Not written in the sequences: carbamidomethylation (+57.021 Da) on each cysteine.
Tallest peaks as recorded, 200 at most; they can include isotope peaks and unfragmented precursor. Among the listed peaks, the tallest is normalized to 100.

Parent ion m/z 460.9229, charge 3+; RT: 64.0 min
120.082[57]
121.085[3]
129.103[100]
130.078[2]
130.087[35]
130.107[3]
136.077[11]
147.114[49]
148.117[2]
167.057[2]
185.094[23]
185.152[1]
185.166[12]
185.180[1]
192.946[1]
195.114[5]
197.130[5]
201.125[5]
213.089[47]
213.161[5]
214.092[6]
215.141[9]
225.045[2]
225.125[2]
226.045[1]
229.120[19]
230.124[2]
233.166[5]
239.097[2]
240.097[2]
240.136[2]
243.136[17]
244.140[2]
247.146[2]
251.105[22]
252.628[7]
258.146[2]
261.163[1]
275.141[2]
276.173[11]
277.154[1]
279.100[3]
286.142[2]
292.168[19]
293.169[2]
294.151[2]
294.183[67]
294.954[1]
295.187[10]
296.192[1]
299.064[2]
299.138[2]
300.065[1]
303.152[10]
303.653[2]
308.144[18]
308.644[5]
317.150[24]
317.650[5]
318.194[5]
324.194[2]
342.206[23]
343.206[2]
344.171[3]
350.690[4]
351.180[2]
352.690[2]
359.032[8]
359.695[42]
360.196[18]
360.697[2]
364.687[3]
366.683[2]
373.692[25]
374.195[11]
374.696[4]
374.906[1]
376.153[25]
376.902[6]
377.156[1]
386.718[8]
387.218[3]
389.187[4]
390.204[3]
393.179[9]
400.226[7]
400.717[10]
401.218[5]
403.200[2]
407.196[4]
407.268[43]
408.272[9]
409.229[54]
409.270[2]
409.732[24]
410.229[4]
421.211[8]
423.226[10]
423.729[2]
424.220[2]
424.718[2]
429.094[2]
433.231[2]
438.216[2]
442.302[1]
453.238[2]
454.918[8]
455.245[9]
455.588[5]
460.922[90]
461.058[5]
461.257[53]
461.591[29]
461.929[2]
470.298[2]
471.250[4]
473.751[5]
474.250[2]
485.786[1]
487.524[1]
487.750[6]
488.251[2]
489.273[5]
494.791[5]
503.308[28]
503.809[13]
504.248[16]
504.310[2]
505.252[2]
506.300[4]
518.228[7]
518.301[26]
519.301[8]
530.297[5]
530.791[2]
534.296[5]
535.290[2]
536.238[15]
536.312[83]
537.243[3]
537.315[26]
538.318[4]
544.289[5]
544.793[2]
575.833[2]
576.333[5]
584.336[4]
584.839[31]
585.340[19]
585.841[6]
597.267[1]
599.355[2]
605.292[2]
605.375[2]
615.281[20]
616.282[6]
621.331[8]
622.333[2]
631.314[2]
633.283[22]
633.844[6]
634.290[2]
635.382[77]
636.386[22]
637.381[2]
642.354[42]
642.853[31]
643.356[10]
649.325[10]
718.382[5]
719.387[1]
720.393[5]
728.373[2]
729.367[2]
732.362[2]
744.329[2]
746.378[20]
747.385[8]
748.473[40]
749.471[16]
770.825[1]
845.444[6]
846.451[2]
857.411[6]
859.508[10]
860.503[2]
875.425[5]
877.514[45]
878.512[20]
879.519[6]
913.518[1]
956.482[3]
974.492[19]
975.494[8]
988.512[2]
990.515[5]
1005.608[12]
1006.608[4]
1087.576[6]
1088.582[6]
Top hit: PDYKELVELFK
Match confidence: confident, 99%
Mods: none
Calculated mass: 1379.7337 Da
Intensity explained: 80%
Backbone bonds with an ion: 10 of 10
Precursor neutral mass: 1379.747 Da
Order taken from the database: none
Annotated peaks: 147.11: y1; 294.18: y2; 407.27: y3; 536.31: y4; 635.38: y5; 318.19: y5^2; 748.47: y6; 877.51: y7; 1005.61: y8; 503.31: y8^2; 584.84: y9^2; 642.35: y10^2; 213.09: b2; 376.15: b3; 504.25: b4; 252.63: b4^2; 317.15: b5^2; 746.38: b6; 373.69: b6^2; 845.44: b7; 423.23: b7^2; 974.49: b8; 487.75: b8^2; 1087.58: b9; 544.29: b9^2; 129.10: y1-H2O; 130.09: y1-NH3; 276.17: y2-H2O; 277.15: y2-NH3; 518.30: y4-H2O; 494.79: y8-NH3^2; 575.83: y9-H2O^2; 633.84: y10-NH3^2; 615.28: b5-H2O; 308.14: b5-H2O^2; 728.37: b6-H2O; 364.69: b6-H2O^2; 956.48: b8-H2O; 535.29: b9-H2O^2; 185.09: a2; 718.38: a6; 454.92: precursor-H2O^3; 455.25: precursor-NH3^3; 460.92: precursor^3; 185.17: LV-CO internal; 201.13: VE-CO internal; 213.16: LV internal; 215.14: EL-CO internal; 225.13: EL-H2O internal; 229.12: VE internal; 233.17: LF-CO internal; 240.14: KE-H2O internal; 243.14: EL internal; 251.11: DY-CO internal; 258.15: KE internal; 261.16: LF internal; 279.10: DY internal; 292.17: YK internal; 324.19: ELV-H2O internal; 342.21: ELV internal; 390.20: ELF internal; 403.20: YKE-H2O internal; 407.20: DYK internal; 421.21: YKE internal; 470.30: KELV internal; 471.25: ELVE internal; 489.27: VELF internal; 534.30: YKEL internal; 536.24: DYKE internal; 120.08: Imm-F; 136.08: Imm-Y; 121.09: Imm-F 13C; 130.11: y1-H2O 13C; 148.12: y1 13C; 214.09: b2 13C; 230.12: VE internal 13C; 244.14: EL internal 13C; 293.17: YK internal 13C; 295.19: y2 13C; 296.19: y2 13C2; 308.64: b5-H2O^2 13C; 317.65: b5^2 13C; 343.21: ELV internal 13C; 374.20: b6^2 13C; 374.70: b6^2 13C2; 377.16: b3 13C; 408.27: y3 13C; 423.73: b7^2 13C; 461.26: precursor^3 13C; 461.59: precursor^3 13C2; 461.93: precursor^3 13C3; 488.25: b8^2 13C; 503.81: y8^2 13C; 504.31: y8^2 13C2; 505.25: b4 13C; 519.30: y4-H2O 13C; 537.24: DYKE internal 13C; 537.32: y4 13C; 538.32: y4 13C2; 544.79: b9^2 13C; 585.34: y9^2 13C; 585.84: y9^2 13C2; 616.28: b5-H2O 13C; 636.39: y5 13C; 642.85: y10^2 13C; 643.36: y10^2 13C2; 719.39: a6 13C; 747.39: b6 13C; 749.47: y6 13C; 846.45: b7 13C; 878.51: y7 13C; 879.52: y7 13C2; 975.49: b8 13C; 1006.61: y8 13C; 1088.58: b9 13C

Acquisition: Sample species: Homo sapiens. Fragmentation by HCD.